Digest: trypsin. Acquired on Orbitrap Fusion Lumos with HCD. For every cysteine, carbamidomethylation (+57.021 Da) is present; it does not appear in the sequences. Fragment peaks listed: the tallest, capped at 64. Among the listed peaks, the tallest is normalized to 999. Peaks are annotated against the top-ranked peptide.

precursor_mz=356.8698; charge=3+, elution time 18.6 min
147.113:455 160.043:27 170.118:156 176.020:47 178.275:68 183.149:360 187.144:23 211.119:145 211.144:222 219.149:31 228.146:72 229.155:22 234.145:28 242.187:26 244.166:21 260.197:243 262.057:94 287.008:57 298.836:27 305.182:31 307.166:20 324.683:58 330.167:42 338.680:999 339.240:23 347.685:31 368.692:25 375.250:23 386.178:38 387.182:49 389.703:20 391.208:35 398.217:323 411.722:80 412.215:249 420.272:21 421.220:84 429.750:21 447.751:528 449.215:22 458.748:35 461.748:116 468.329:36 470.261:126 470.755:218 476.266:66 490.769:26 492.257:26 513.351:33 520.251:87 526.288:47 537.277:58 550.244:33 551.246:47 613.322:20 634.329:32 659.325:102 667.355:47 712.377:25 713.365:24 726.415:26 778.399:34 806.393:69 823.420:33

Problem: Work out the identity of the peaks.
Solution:
  147.113 y_1 +K
  228.146 b_2 +AR
  391.208 b_3 +Y
  520.251 b_4 +E
  338.680 b_5²⁺ +R
  823.420 b_6 +F
  412.215 b_6²⁺
  461.748 b_7²⁺ +V
  229.155 y_2-NH3
  490.769 y_7-NH3²⁺
  211.119 b_2-NH3
  659.325 b_5-NH3
  330.167 b_5-NH3²⁺
  806.393 b_6-NH3
  492.257 a_4
  449.215 int. RYE

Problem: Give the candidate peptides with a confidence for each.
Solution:
#1 ARYERFVK [99%]

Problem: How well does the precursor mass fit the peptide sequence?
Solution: The computed m/z is 356.8698; the error is therefore 0.0 ppm.

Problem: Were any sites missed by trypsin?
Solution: No cut occurred after R2 and R5, so the count is 2.

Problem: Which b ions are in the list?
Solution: b2, b3, b4, b5, b6 and b7.

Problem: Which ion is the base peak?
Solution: That's b_5²⁺ at m/z 338.680, in other words the first 5 residues (ARYER), charge 2+.